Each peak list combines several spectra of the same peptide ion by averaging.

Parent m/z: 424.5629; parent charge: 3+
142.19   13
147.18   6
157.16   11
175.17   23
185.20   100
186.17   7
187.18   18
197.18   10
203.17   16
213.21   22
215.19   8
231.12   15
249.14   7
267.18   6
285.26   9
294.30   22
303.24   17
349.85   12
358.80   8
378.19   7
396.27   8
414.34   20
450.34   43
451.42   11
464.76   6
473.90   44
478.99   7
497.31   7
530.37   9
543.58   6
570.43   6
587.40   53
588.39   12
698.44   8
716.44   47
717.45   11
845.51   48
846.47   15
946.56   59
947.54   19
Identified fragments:
157.16	y1-H2O+
175.17	y1+
185.20	a2+
213.21	b2+
285.26	y2-H2O+
294.30	y4++
303.24	y2+
349.85	y5-H2O++
358.80	y5++
414.34	y6-H2O++
450.34	y3+
451.42	y3+ isotope
464.76	y7-H2O++
473.90	y7++
530.37	y8++
570.43	y4-NH3+
587.40	y4+
588.39	y4+ isotope
698.44	y5-H2O+
716.44	y5+
717.45	y5+ isotope
845.51	y6+
846.47	y6+ isotope
946.56	y7+
947.54	y7+ isotope
Possible sequences:
1. LVITEEHFQR (high)
Formula: C57H90N16O17; Order not shown by the fragments: L1-V2

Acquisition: The sample is from Zea mays. Fragmentation: HCD. The fragment scans are low resolution (about ±0.5 m/z).